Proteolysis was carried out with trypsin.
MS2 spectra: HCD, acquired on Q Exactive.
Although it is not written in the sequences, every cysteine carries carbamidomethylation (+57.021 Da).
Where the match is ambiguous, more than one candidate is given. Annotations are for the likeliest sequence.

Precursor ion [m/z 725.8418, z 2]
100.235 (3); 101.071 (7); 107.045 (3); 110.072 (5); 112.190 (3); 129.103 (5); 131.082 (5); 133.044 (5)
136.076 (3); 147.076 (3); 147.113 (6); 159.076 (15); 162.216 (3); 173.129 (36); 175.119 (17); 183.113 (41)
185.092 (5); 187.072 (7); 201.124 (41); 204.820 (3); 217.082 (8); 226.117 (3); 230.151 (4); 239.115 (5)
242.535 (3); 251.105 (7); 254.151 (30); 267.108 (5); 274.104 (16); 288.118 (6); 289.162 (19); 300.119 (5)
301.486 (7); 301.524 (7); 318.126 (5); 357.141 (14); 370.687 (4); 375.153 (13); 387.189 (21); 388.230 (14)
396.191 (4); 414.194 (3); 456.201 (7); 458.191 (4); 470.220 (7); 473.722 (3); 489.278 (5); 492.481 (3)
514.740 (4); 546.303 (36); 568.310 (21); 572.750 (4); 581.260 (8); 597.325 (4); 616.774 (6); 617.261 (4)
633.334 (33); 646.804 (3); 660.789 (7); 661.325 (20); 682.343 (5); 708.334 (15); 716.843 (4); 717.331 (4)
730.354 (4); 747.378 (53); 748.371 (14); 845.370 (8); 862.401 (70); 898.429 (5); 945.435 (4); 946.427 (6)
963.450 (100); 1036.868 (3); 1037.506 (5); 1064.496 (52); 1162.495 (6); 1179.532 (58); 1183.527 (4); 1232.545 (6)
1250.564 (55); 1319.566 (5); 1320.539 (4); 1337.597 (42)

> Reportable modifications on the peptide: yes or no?
No, none.

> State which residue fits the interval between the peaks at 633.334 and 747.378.
The residue mass of asparagine (N) is 114.043, which matches the gap of 114.044.

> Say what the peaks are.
[(175.119, "y1 +R"), (289.162, "y2 +N"), (388.230, "y3 +V"), (489.278, "y4 +T"), (546.303, "y5 +G"), (633.334, "y6 +S"), (747.378, "y7 +N"), (862.401, "y8 +D"), (963.450, "y9 +T"), (1064.496, "y10 +T"), (1179.532, "y11 +D"), (1250.564, "y12 +A"), (1337.597, "y13 +S"), (201.124, "b2 +IS"), (387.189, "b4 +AD"), (730.354, "y7-NH3"), (845.370, "y8-NH3"), (945.435, "y9-H2O"), (946.427, "y9-NH3"), (473.722, "y9-NH3(2+)"), (1162.495, "y11-NH3"), (581.260, "y11-H2O(2+)"), (1232.545, "y12-H2O"), (616.774, "y12-H2O(2+)"), (1319.566, "y13-H2O"), (660.789, "y13-NH3(2+)"), (183.113, "b2-H2O"), (254.151, "b3-H2O"), (470.220, "b5-H2O"), (173.129, "a2"), (716.843, "precursor-H2O(2+)"), (717.331, "precursor-NH3(2+)"), (131.082, "internal SA-CO"), (159.076, "internal SA"), (187.072, "internal AD"), (217.082, "internal DT"), (274.104, "internal SAD"), (288.118, "internal ADT"), (375.153, "internal SADT")]

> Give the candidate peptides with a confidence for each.
ISADTTDNSGTVNR
Estimated confidence: firm

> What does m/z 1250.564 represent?
The signal at m/z 1250.564 corresponds to y12, namely the last 12 residues (ADTTDNSGTVNR), charge 1+.